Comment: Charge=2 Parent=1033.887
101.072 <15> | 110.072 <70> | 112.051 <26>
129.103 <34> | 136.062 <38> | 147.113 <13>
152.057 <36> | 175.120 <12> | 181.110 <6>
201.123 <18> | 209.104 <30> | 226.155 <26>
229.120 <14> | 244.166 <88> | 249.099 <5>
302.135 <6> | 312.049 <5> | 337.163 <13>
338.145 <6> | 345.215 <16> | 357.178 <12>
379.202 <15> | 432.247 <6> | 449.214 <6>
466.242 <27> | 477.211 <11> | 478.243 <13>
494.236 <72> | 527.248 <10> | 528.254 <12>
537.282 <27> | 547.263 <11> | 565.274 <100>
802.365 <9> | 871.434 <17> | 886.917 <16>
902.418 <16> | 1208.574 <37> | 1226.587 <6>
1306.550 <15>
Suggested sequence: DIQHAPGS(ph)NPS(ph)S(ph)GFSTPK
Reliability: moderate
Other possibilities: DIQHAPGS(ph)NPS(ph)SGFS(ph)TPK (very weak)
The fragments leave the site open.
Observed mass: 2065.759 Da
Fragment matches for the leading candidate:
101.07 → imm Q
110.07 → imm H
129.10 → y1-H2O
147.11 → y1
181.11 → internal HA-CO
201.12 → a2
209.10 → internal HA
226.16 → y2-H2O
229.12 → b2
244.17 → y2
337.16 → internal QHA
345.22 → y3
357.18 → b3
432.25 → y4
466.24 → a4
477.21 → b4-NH3
494.24 → b4
537.28 → a5
547.26 → b5-H2O
565.27 → b5
902.42 → b9-H3PO4

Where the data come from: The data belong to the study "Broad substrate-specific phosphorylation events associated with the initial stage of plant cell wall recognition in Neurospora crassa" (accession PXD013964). Taxonomy: Neurospora crassa. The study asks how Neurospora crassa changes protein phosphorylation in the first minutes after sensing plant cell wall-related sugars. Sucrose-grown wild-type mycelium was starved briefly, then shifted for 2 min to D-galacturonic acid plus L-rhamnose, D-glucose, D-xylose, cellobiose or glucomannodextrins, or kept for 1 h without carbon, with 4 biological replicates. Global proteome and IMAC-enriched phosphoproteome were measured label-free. Sample conditions: strain: FGSC 2489; genotype: wild type; medium: Vogel's salts, pre-grown on 2% sucrose; treatment: no carbon; time: 1 hour; extract: IMAC phosphopeptide enrichment. Acquisition was done on Q Exactive.